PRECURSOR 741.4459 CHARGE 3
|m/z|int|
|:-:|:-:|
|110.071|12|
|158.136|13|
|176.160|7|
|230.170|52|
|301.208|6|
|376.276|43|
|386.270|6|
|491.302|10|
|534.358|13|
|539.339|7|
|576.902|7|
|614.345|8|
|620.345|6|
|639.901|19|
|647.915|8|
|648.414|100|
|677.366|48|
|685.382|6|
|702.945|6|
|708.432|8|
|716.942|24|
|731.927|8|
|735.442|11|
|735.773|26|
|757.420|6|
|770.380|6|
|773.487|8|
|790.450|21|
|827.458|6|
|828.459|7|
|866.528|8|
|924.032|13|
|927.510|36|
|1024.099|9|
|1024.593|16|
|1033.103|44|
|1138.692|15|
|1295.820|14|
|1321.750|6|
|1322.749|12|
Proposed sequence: [TMT6plex]-RK[TMT6plex]PLNIDHLGEDK[TMT6plex] (very high, 99%)
Chemical formula: C90[13C]12H171N24[15N]3O27
Monoisotopic mass: 2221.3151 Da
Precursor error: +0.3 ppm
Matched intensity: 69%
Cleavages seen: 8 of 12
Protein match: Troponin T, fast skeletal muscle (TNNT3, P45378)
Location: 194-206
Organism: Homo sapiens
Observed mass: 2221.316 Da
Annotation: b7²⁺ 648.414; cleaved tag 230.170; y4 677.366; y1 376.276; y6 927.510; precursor-NH3³⁺ 735.773; b8²⁺ 716.942; y5 790.450; b7-NH3²⁺ 639.901; b7 1295.820; b12²⁺ 924.032; b5²⁺ 534.358; Imm-H 110.071; precursor-H2O³⁺ 735.442; y2 491.302; b8-NH3²⁺ 708.432; b9²⁺ 773.487; b1 386.270; y3 620.345

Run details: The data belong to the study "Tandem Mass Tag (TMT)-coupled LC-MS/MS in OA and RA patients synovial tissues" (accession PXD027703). The sample was sourced from Homo sapiens. Synovial tissue lysed in SDT buffer (SDS, Tris, DTT), trypsin digestion, TMT labelling, high pH reversed-phase fractionation into fractions, LC-MS/MS on Q Exactive. Experimental condition: run type: fraction series; material: synovial tissue; mixed groups: rheumatoid arthritis pools and osteoarthritis pools; extract: high pH reversed-phase peptide fraction. Peptides were generated by digestion with trypsin. Instrument: Q Exactive (fragmentation by HCD).